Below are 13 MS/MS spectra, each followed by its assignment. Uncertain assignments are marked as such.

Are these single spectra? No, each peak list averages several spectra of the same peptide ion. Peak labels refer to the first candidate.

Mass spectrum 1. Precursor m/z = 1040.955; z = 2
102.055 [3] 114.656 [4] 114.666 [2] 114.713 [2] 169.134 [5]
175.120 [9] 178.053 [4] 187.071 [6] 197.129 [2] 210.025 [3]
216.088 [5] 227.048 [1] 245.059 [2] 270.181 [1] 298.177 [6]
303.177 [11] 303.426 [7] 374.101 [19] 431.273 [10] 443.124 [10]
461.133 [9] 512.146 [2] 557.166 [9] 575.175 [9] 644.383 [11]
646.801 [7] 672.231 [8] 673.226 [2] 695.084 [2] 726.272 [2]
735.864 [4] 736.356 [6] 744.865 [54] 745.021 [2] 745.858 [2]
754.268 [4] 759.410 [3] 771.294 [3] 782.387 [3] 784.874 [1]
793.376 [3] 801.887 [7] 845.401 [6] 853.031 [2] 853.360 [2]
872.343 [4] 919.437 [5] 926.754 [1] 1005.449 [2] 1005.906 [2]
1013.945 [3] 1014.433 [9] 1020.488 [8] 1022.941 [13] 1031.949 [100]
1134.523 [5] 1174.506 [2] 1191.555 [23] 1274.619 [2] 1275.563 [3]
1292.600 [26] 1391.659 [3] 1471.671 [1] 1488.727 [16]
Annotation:
- y(1), 175.120
- y(2), 303.177
- y(3), 431.273
- y(5), 644.383
- y(6), 759.410
- y(7), 919.437
- y(8), 1020.488
- y(9), 1134.523
- y(10), 1191.555
- y(11), 1292.600
- y(11)++, 646.801
- y(12), 1391.659
- y(13), 1488.727
- y(13)++, 744.865
- y(11)-NH3, 1275.563
- y(13)-H2O++, 735.864
- y(13)-NH3++, 736.356
- y(14)-H2O++, 793.376
- b(6)-H2O, 575.175
- b(7)-H2O, 672.231
- b(8)-H2O, 771.294
- b(9)-H2O, 872.343
- parent-H2O++, 1031.949
- internal PV-CO, 169.134
- internal GE, 187.071
- internal PV, 197.129
- internal PVT, 298.177
- immonium E, 102.055
- b(7)-H2O isotope, 673.226
Peptide call: GM[+15.9949]GESN[+0.9840]PVTGNTC[+57.0215]DNVKQR [0.99]
PTMs: oxidation on M2, deamidation on N6 and carbamidomethylation on C13; Calculated mass: 2079.8950 Da

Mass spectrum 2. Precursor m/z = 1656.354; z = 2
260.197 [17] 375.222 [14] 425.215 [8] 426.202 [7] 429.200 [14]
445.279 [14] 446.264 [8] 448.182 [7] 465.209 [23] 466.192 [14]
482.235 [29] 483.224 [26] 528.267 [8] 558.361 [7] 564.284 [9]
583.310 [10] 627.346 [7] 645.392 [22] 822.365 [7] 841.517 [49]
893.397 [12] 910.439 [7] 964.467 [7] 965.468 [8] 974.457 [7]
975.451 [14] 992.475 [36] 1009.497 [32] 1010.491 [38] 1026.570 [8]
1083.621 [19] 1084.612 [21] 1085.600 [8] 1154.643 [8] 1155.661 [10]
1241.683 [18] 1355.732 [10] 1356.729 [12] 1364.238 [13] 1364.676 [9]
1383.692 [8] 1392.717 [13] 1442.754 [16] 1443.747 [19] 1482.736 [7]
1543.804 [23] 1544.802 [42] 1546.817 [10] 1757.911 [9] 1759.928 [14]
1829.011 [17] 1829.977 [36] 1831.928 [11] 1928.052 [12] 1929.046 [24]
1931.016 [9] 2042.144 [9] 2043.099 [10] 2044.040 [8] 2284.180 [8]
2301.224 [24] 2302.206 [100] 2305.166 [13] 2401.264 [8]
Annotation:
- y(2), 260.197
- y(4), 445.279
- y(5), 558.361
- y(6), 645.392
- y(8), 841.517
- y(10), 1026.570
- y(11), 1083.621
- y(12), 1154.643
- y(13), 1241.683
- y(14), 1356.729
- y(15), 1443.747
- y(16), 1544.802
- y(19), 1829.977
- y(20), 1929.046
- y(21), 2042.144
- y(23), 2302.206
- y(24), 2401.264
- y(27)++, 1364.238
- y(28)++, 1392.717
- b(4), 429.200
- b(5), 528.267
- b(10), 1010.491
- b(13), 1383.692
- b(14), 1482.736
- y(23)-H2O, 2284.180
- y(27)-NH3++, 1355.732
- b(9)-H2O, 893.397
- b(10)-H2O, 992.475
- internal PNN[+0.9840]V, 426.202
- y(11) isotope, 1084.612
- y(11) 2nd isotope, 1085.600
- y(12) isotope, 1155.661
Peptide call: GIEEVGPNN[+0.9840]VPYIVATITSN[+0.9840]SAGGQPVSLANLK [0.55]; GIEEVGPN[+0.9840]NVPYIVATITSN[+0.9840]SAGGQPVSLANLK [0.45]
Localization is not certain.

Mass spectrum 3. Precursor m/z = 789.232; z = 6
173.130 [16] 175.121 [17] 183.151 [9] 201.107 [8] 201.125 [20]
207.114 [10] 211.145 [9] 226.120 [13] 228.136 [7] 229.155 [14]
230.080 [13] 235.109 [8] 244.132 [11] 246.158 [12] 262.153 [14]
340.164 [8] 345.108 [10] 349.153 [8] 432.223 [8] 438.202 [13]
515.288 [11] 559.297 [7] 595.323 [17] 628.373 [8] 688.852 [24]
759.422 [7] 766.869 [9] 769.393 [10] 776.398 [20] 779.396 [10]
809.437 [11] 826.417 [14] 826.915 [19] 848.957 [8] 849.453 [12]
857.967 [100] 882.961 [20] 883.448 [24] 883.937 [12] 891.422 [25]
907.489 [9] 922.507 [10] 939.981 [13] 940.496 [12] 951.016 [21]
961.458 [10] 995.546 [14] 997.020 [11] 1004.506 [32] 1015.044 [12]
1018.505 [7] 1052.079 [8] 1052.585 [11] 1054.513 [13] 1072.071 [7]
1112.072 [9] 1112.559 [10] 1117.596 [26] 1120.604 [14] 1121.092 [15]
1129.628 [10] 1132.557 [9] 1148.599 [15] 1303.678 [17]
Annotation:
- y(1), 175.121
- y(2), 262.153
- y(9)++, 595.323
- y(13)++, 809.437
- y(14)++, 857.967
- y(15)++, 907.489
- y(16)++, 951.016
- y(17)++, 1015.044
- y(18)++, 1072.071
- y(19)++, 1120.604
- b(3), 244.132
- b(18)++, 1018.505
- b(20)++, 1132.557
- y(14)-H2O++, 848.957
- y(14)-NH3++, 849.453
- y(19)-NH3++, 1112.072
- b(3)-H2O, 226.120
- internal PNQ, 340.164
- internal N[+0.9840]PPQ, 438.202
- y(19)-NH3++ isotope, 1112.559
- y(19)++ isotope, 1121.092
Peptide call: GVSFEIEHVEKDN[+0.9840]PPQDLIDLNPNQSVPTLVDRELTLWESR [0.45]; GVSFEIEHVEKDNPPQDLIDLN[+0.9840]PNQSVPTLVDRELTLWESR [0.30]; GVSFEIEHVEKDNPPQDLIDLNPN[+0.9840]QSVPTLVDRELTLWESR [0.15]
Localization is not certain.

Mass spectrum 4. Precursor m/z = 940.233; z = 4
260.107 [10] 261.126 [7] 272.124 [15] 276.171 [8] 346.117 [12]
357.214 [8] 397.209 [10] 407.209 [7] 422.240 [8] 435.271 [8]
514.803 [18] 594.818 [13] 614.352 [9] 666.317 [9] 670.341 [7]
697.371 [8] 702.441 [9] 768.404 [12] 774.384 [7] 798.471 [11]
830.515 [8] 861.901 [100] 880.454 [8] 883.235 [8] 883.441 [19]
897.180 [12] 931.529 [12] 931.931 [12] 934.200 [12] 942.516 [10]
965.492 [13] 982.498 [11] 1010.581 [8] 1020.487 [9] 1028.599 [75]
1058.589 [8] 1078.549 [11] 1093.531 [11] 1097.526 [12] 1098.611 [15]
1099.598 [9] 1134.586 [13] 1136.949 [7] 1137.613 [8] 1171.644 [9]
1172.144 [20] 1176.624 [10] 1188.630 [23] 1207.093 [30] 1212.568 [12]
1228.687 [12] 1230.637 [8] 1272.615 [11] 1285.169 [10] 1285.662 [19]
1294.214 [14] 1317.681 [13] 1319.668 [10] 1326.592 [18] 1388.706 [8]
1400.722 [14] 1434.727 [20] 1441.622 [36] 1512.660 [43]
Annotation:
- y(6), 702.441
- y(9), 1028.599
- y(9)++, 514.803
- y(10), 1188.630
- y(10)++, 594.818
- y(11), 1317.681
- y(12), 1388.706
- y(27)+++, 982.498
- b(3), 272.124
- b(21)++, 1078.549
- b(25)++, 1285.662
- y(9)-H2O, 1010.581
- internal PTQTEI, 670.341
Peptide call: GN[+0.9840]VIN[+0.9840]LSLGFSHPVDHQLPAGITAEC[+57.0215]PTQTEIVLK [0.90]
PTMs: deamidation on N2, deamidation on N5 and carbamidomethylation on C26; Calculated mass: 3756.9033 Da

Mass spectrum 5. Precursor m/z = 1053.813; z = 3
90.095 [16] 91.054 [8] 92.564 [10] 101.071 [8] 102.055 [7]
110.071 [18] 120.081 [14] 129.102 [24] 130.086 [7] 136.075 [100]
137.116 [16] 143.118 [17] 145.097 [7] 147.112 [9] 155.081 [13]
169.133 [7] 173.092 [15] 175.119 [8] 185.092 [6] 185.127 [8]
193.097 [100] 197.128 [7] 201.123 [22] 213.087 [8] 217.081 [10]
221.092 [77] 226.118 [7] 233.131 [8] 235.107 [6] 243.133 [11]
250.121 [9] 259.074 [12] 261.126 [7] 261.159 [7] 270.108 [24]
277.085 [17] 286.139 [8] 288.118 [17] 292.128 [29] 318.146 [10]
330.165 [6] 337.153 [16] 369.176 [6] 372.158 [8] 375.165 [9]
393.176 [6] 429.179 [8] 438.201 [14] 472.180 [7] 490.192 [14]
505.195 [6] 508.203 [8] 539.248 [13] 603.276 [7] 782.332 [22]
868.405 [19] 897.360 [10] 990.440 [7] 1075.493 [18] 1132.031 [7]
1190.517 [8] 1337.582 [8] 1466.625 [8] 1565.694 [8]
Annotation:
- y(1), 147.112
- y(2), 250.121
- y(3), 337.153
- y(4), 438.201
- y(5), 539.248
- y(7), 782.332
- y(10), 1190.517
- y(11), 1337.582
- y(12), 1466.625
- y(13), 1565.694
- y(15)++, 868.405
- y(17)++, 990.440
- y(19)++, 1075.493
- b(2), 221.092
- b(3), 292.128
- b(4), 393.176
- b(5), 508.203
- b(8), 897.360
- b(20)++, 1132.031
- y(1)-H2O, 129.102
- y(1)-NH3, 130.086
- y(5)-H2O++, 261.126
- b(4)-H2O, 375.165
- b(5)-H2O, 490.192
- b(6)-H2O, 603.276
- a(2), 193.097
- internal AT-CO, 145.097
- internal AT-H2O, 155.081
- internal AT, 173.092
- internal TD, 217.081
- internal YA, 235.107
- internal IE, 243.133
- internal EM[+15.9949]-H2O, 259.074
- internal ATD-H2O, 270.108
- internal EM[+15.9949], 277.085
- internal DGI, 286.139
- internal ATD, 288.118
- internal M[+15.9949]IG, 318.146
- internal TDI, 330.165
- internal DIEM[+15.9949], 505.195
- immonium E, 102.055
- immonium H, 110.071
- immonium F, 120.081
- immonium Y, 136.075
Peptide call: GYATDIEM[+15.9949]IGIEDGIVEFHRN[+0.9840]NETTSCK [0.90]; GYATDIEM[+15.9949]IGIEDGIVEFHRNN[+0.9840]ETTSCK [0.10]
Localization is not certain.
PTMs: oxidation on M8 and deamidation on N21; Calculated mass: 3158.4172 Da

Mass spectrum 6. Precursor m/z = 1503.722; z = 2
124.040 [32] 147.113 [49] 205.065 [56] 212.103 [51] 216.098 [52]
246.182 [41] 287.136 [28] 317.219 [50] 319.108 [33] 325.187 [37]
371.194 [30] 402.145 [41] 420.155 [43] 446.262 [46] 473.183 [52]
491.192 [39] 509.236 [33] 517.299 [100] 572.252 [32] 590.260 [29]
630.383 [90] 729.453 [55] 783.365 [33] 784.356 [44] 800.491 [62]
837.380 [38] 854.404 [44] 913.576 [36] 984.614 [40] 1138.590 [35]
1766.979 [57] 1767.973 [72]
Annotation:
- y(1), 147.113
- y(2), 246.182
- y(3), 317.219
- y(4), 446.262
- y(5), 517.299
- y(6), 630.383
- y(7), 729.453
- y(8), 800.491
- y(9), 913.576
- y(10), 984.614
- b(2), 205.065
- b(3), 319.108
- b(4), 420.155
- b(5), 491.192
- b(6), 590.260
- b(4)-H2O, 402.145
- b(5)-H2O, 473.183
- b(6)-H2O, 572.252
- internal NT, 216.098
- internal NTA, 287.136
- internal AEAV, 371.194
Peptide call: GM[+15.9949]NTAVGDEGGYAPN[+0.9840]LGSNAEALAVIAEAVK [0.60]; GM[+15.9949]NTAVGDEGGYAPNLGSN[+0.9840]AEALAVIAEAVK [0.35]
Localization is not certain.

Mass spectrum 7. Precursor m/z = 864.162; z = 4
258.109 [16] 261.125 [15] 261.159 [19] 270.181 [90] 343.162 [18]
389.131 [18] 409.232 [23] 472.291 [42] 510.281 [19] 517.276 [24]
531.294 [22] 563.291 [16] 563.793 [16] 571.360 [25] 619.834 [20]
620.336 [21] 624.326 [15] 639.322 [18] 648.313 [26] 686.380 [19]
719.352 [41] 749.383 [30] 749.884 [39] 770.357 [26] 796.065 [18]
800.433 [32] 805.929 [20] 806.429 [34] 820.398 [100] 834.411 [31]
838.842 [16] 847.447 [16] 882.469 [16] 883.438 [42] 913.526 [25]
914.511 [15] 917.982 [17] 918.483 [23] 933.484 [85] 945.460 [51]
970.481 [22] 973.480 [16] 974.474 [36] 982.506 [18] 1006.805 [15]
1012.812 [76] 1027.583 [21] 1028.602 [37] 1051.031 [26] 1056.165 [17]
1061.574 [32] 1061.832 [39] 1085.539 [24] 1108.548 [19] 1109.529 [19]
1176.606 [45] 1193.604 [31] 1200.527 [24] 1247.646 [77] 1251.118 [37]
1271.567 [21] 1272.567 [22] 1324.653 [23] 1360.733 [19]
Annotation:
- y(5), 517.276
- y(6), 648.313
- y(7), 719.352
- y(8), 820.398
- y(9), 933.484
- y(10), 1061.574
- y(10)++, 531.294
- y(11), 1176.606
- y(12), 1247.646
- y(12)++, 624.326
- y(13), 1360.733
- y(18)++, 918.483
- b(3), 270.181
- y(19)-NH3++, 974.474
- internal GVGE, 343.162
- internal N[+0.9840]SGE, 389.131
Peptide call: GVLFN[+0.9840]SGEFN[+0.9840]GLDHEAAFN[+0.9840]AIADKLTAMGVGER [0.90]
PTMs: deamidation on N5, deamidation on N10 and deamidation on N19; Calculated mass: 3452.6195 Da

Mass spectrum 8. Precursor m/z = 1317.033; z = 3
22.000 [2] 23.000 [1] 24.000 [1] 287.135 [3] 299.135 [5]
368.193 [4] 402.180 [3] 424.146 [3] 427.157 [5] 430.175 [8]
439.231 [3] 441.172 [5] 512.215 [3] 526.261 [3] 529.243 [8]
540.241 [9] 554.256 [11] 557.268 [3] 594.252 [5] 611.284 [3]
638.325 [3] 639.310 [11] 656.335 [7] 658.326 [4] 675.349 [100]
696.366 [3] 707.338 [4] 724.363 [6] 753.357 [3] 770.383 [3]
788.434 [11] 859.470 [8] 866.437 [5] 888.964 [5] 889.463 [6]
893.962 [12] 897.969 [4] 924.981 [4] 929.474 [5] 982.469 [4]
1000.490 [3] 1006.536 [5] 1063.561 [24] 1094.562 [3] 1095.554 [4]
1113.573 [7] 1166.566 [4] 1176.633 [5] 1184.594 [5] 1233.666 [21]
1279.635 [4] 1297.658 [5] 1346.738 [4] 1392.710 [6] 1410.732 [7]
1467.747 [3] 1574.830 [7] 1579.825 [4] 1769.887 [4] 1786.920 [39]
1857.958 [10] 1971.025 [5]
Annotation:
- y(6), 675.349
- y(7), 788.434
- y(8), 859.470
- y(9), 1006.536
- y(10), 1063.561
- y(11), 1176.633
- y(12), 1233.666
- y(13), 1346.738
- y(16), 1574.830
- y(18), 1786.920
- y(18)++, 893.962
- y(19), 1857.958
- y(19)++, 929.474
- y(20), 1971.025
- b(7), 557.268
- b(8), 656.335
- b(9), 770.383
- b(17), 1579.825
- y(6)-NH3, 658.326
- y(18)-NH3, 1769.887
- b(6)-NH3, 427.157
- b(7)-NH3, 540.241
- b(8)-H2O, 638.325
- b(8)-NH3, 639.310
- b(9)-NH3, 753.357
- b(10)-NH3, 866.437
- b(14)-NH3, 1279.635
- b(15)-NH3, 1392.710
- internal NTA, 287.135
- internal PSN, 299.135
- internal PSNM, 430.175
- internal PDGGN, 441.172
- internal PSNMV, 529.243
- internal PDGGNI, 554.256
Peptide call: GNSGGALVNLNGELIGINTAILAPDGGNIGIGFAIPSNMVK [0.90]
PTMs: none; Calculated mass: 3948.0779 Da

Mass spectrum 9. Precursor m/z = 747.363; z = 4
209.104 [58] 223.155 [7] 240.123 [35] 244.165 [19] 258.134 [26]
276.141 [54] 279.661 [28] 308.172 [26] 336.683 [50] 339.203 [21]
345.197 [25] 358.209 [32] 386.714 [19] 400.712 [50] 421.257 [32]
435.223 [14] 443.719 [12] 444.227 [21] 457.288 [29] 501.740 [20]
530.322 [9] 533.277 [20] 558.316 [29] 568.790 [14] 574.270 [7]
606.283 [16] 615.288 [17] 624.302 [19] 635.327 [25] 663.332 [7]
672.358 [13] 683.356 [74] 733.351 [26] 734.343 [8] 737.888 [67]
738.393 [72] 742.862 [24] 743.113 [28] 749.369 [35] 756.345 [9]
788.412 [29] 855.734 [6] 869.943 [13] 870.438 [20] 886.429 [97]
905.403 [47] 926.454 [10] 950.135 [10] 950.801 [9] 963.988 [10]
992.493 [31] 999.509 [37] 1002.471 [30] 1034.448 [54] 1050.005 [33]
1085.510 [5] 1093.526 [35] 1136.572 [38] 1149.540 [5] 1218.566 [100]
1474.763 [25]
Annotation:
- y(6), 635.327
- y(7), 749.369
- y(8), 886.429
- y(8)++, 443.719
- y(9), 999.509
- y(10), 1136.572
- y(10)++, 568.790
- y(13), 1474.763
- y(13)++, 737.888
- y(14)++, 788.412
- y(15)++, 869.943
- y(17)++, 963.988
- y(18)++, 992.493
- y(19)++, 1050.005
- y(20)++, 1093.526
- b(2), 209.104
- b(3), 308.172
- b(4), 421.257
- b(5), 558.316
- b(5)++, 279.661
- y(11)-NH3++, 624.302
- a(5), 530.322
- parent-H2O++++, 742.862
- parent-NH3++++, 743.113
- internal PLQ, 339.203
- y(13)++ isotope, 738.393
- y(15)++ isotope, 870.438
Peptide call: HAVIHN[+0.9840]QSN[+0.9840]GSTYTPLQHIHNGQGAFR [0.98]
PTMs: deamidation on N6 and deamidation on N9; Calculated mass: 2985.4230 Da

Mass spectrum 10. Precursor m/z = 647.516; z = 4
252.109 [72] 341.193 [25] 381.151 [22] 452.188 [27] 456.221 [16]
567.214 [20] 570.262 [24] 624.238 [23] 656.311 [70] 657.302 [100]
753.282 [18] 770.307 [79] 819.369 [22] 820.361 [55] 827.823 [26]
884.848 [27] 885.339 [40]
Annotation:
- y(3), 341.193
- y(6), 656.311
- y(7), 819.369
- b(2), 252.109
- b(3), 381.151
- b(4), 452.188
- b(5), 567.214
- b(6), 624.238
- b(7), 753.282
- b(14)++, 770.307
- b(15)++, 827.823
- b(16)++, 884.848
- b(16)++ isotope, 885.339
Peptide call: HNEAN[+0.9840]GEENRDGTNN[+0.9840]NYSNNHGK [0.35]; HNEAN[+0.9840]GEEN[+0.9840]RDGTNNNYSNNHGK [0.15]; HNEAN[+0.9840]GEENRDGTNNNYSNN[+0.9840]HGK [0.15]; HNEAN[+0.9840]GEENRDGTN[+0.9840]NNYSNNHGK [0.15]; other [0.20]
Localization is not certain.

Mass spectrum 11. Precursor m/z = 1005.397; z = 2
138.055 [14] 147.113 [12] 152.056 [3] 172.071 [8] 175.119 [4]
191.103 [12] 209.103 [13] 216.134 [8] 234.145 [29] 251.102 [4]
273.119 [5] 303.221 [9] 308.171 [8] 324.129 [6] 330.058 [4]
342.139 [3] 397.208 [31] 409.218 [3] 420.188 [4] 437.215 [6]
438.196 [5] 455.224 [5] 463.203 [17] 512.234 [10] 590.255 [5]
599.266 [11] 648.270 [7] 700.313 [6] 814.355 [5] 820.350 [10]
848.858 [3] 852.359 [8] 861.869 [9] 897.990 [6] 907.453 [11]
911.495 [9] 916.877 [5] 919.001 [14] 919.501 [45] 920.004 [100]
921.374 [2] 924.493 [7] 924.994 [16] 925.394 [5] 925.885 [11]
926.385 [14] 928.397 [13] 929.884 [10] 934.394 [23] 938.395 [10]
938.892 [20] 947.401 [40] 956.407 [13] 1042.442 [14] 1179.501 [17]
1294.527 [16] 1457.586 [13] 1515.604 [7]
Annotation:
- y(1), 147.113
- y(2), 234.145
- y(3), 397.208
- y(4), 512.234
- y(5), 599.266
- y(6), 700.313
- y(7), 814.355
- y(8), 928.397
- y(9), 1042.442
- y(10), 1179.501
- y(10)++, 590.255
- y(11), 1294.527
- y(12), 1457.586
- b(2), 172.071
- b(3), 273.119
- y(2)-H2O, 216.134
- y(14)-H3PO4++, 820.350
- b(4)-H3PO4, 342.139
- b(5)-H3PO4, 455.224
- b(14)-H3PO4, 1515.604
- parent-H3PO4++, 956.407
Peptide call: GNTS[+79.9663]LYDHNNNTSDYSK [0.98]
PTMs: phosphorylation on S4; Calculated mass: 2008.7800 Da

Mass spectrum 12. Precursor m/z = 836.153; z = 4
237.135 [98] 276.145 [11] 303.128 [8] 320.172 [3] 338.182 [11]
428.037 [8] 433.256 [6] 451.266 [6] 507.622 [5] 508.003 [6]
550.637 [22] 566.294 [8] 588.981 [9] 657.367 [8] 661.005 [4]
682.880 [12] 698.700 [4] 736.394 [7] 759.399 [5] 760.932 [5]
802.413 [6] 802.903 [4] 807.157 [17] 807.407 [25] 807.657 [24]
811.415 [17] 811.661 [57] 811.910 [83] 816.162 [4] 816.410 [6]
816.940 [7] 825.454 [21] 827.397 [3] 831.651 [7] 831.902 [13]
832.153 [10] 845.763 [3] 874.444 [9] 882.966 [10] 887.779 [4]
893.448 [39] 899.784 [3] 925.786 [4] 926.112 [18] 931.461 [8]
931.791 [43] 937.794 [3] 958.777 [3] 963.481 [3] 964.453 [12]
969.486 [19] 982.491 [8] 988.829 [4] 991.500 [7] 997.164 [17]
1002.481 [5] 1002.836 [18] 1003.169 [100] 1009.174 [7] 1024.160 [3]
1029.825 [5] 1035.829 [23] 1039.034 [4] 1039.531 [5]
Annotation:
- y(6), 657.367
- y(12)++, 682.880
- y(13)++, 760.932
- y(13)+++, 507.622
- y(14)++, 825.454
- y(14)+++, 550.637
- y(15)++, 882.966
- y(15)+++, 588.981
- y(17)+++, 661.005
- y(18)+++, 698.700
- y(19)+++, 736.394
- y(24)+++, 926.112
- y(25)+++, 964.453
- y(27)+++, 1035.829
- b(2), 237.135
- b(3), 338.182
- b(4), 451.266
- b(5), 566.294
- y(14)-NH3++, 816.940
- y(17)-NH3++, 982.491
- y(18)-NH3++, 1039.034
- b(3)-H2O, 320.172
- b(4)-H2O, 433.256
- parent-H3PO4++++, 811.661
- parent-H2O++++, 831.651
- parent-NH3++++, 831.902
- parent-H3PO4++++ isotope, 811.910
- parent-NH3++++ isotope, 832.153
- y(18)-NH3++ isotope, 1039.531
Peptide call: HVTLN[+0.9840]GS[+79.9663]EESIITDDERPFVAHRPSAVQR [0.55]; HVTLN[+0.9840]GSEES[+79.9663]IITDDERPFVAHRPSAVQR [0.30]; other [0.15]
Localization is not certain.

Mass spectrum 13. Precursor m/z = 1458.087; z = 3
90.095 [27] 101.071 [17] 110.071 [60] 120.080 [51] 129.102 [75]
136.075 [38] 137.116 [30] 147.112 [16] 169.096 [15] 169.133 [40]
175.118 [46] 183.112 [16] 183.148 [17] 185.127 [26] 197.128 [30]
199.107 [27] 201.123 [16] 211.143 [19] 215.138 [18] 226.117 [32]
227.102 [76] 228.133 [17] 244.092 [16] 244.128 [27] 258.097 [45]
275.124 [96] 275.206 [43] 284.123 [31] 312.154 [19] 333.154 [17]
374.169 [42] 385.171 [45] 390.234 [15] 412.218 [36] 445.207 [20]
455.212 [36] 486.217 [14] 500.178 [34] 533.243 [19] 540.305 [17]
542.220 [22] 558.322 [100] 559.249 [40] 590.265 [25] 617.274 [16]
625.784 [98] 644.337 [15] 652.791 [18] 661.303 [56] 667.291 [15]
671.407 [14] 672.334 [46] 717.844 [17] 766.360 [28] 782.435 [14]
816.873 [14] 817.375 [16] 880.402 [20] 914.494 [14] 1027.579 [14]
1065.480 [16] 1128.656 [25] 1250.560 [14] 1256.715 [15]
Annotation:
- y(1), 147.112
- y(2), 275.206
- y(3), 390.234
- y(5), 558.322
- y(6), 671.407
- y(8), 914.494
- y(9), 1027.579
- y(11), 1256.715
- b(2), 275.124
- b(5), 667.291
- b(6), 766.360
- b(7), 880.402
- b(9), 1065.480
- b(9)++, 533.243
- b(10)++, 590.265
- b(11), 1250.560
- b(11)++, 625.784
- b(12)++, 661.303
- b(13)++, 717.844
- y(1)-H2O, 129.102
- y(7)-NH3, 782.435
- b(3)-H2O, 385.171
- b(4)-H2O, 486.217
- b(11)-NH3++, 617.274
- b(12)-NH3++, 652.791
- b(15)-H2O++, 816.873
- b(15)-NH3++, 817.375
- internal PA, 169.096
- internal PV-CO, 169.133
- internal SL-H2O, 183.112
- internal LP-CO, 183.148
- internal AL, 185.127
- internal PV, 197.128
- internal PE-CO, 199.107
- internal SL, 201.123
- internal LP, 211.143
- internal IT, 215.138
- internal PE, 227.102
- internal DQ, 244.092
- internal DK, 244.128
- internal PAD, 284.123
- internal PEF, 374.169
- internal PADK, 412.218
- internal PEFA, 445.207
- internal PVEE, 455.212
- immonium Q, 101.071
- immonium H, 110.071
- immonium F, 120.080
- immonium Y, 136.075
Peptide call: HHQTYVNNANAALESLPEFAN[+0.9840]LPVEELITKLDQLPADKK [0.90]
PTMs: deamidation on N21; Calculated mass: 4371.2387 Da

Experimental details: This one is from Escherichia coli. Ions fragmented via HCD.